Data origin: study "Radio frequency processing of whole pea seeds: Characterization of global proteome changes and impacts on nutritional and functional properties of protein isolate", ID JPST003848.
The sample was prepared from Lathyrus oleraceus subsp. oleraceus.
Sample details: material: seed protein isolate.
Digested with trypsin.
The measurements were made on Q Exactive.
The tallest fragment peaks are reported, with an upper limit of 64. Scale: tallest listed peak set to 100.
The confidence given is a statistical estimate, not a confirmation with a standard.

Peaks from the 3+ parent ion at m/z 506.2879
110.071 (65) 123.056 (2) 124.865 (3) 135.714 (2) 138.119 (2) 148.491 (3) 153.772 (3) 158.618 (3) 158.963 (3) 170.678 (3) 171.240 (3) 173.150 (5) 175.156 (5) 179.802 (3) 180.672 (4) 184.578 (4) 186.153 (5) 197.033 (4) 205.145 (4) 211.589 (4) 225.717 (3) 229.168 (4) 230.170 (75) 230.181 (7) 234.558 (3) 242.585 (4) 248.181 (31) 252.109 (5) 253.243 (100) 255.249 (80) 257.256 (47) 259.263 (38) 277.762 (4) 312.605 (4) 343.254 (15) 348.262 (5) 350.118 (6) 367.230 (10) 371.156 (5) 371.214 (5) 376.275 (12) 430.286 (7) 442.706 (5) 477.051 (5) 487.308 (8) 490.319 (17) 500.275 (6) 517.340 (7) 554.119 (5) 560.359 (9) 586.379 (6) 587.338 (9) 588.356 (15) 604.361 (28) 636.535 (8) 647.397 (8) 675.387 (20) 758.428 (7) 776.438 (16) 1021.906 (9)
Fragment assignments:
m/z 230.170: tag ion
m/z 110.071: immonium H
m/z 604.361: y3
m/z 675.387: b5
m/z 490.319: y2
m/z 776.438: b6
m/z 343.254: b1
m/z 588.356: b4
m/z 376.275: y1
m/z 587.338: y3-NH3
m/z 560.359: a4
m/z 647.397: a5
m/z 487.308: b3
m/z 758.428: b6-H2O
m/z 430.286: b2
m/z 371.214: y4²⁺
Ranking:
1. (+229.16)-ISGTSTHNNK(+229.16) - secure
Modified residues: a TMT 6/10/11-plex tag on the N-terminus and a TMT 6/10/11-plex tag on K10; Monoisotopic mass: 1515.8411 Da; Mass error: +0.5 ppm; Share of listed intensity explained: 40%; Source protein: Villin-2 (KIW84_032499, A0A9D4XV13); Stretches of unproven order: none